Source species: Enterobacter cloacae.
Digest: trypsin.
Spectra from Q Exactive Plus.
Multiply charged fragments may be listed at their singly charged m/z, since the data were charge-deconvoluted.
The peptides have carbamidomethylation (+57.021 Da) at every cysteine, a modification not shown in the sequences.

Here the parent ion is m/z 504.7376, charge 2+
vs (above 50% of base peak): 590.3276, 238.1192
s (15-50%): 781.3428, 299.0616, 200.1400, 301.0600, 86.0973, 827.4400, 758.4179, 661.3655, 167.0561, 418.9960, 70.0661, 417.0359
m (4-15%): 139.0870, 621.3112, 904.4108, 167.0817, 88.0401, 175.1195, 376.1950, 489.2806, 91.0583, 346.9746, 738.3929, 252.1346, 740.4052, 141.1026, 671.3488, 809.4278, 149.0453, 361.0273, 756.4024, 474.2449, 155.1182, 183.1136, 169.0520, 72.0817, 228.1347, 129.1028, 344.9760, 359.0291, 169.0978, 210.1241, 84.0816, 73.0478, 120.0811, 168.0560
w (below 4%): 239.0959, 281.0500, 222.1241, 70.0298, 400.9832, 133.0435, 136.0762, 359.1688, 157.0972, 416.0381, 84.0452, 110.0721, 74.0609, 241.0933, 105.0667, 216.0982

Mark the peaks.
m/z 781.3428: y6+
m/z 200.1400: a2+
m/z 86.0973: imm(L/I)
m/z 621.3112: y5+
m/z 175.1195: y1+
m/z 474.2449: y4+
m/z 228.1347: b2+
m/z 210.1241: b2-H2O+
m/z 120.0811: imm(F)
m/z 133.0435: imm(C(cam))

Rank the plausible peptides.
  NICFNNAR (95%)

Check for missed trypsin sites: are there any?
Count: 0.

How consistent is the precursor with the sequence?
The calculated value is m/z 504.7376, and the resulting error is -0.1 ppm.

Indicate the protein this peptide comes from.
Uronate isomerase (uxaC, A0A330GE31), residues 455 to 462; it is shared, with other genes numbering 1.

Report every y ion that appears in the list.
y1, y4, y5 and y6.